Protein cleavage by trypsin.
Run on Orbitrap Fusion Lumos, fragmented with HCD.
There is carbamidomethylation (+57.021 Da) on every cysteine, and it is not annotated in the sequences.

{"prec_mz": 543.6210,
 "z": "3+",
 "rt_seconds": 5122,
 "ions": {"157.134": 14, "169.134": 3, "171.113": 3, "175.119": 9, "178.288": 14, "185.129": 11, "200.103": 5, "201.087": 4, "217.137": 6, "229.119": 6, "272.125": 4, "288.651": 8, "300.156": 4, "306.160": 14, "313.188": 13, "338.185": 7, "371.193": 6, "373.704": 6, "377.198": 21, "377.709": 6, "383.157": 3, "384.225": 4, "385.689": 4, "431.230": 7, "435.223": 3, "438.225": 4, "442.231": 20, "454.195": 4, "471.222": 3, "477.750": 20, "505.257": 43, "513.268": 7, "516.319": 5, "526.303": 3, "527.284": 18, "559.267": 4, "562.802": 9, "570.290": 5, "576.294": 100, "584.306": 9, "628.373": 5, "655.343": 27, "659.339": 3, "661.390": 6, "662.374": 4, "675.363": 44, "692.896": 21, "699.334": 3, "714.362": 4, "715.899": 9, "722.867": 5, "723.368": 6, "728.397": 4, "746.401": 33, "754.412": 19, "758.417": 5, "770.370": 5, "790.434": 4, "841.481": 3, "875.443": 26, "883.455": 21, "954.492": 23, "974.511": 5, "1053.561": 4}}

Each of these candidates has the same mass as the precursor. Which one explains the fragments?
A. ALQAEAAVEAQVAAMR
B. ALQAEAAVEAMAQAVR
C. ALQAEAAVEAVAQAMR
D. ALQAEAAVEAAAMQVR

It is C, ALQAEAAVEAVAQAMR.

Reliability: very strong, 99%
Peak assignments: 157.134 a2, 171.113 internal AV, 175.119 y1, 185.129 b2, 200.103 internal QA, 201.087 internal AE, 229.119 internal VE, 272.125 internal AEA, 288.651 y5²⁺, 300.156 internal AVE, 306.160 y2, 313.188 b3, 338.185 y6²⁺, 371.193 internal EAAV, 373.704 y7²⁺, 377.198 y3, 384.225 b4, 438.225 y8²⁺, 442.231 internal LQAE, 505.257 y4, 513.268 b5, 559.267 y5-NH3, 576.294 y5, 584.306 b6, 655.343 b7, 675.363 y6, 722.867 y14²⁺, 723.368 y14²⁺ isotope, 746.401 y7, 754.412 b8, 875.443 y8, 883.455 b9, 954.492 b10, 974.511 y9, 1053.561 b11
Another precursor seems to contribute: SLLREEIEGSGILSK, charge 3, m/z 544.31; its peaks: 661.390 y7, 728.397 b6, 790.434 y8, 841.481 b7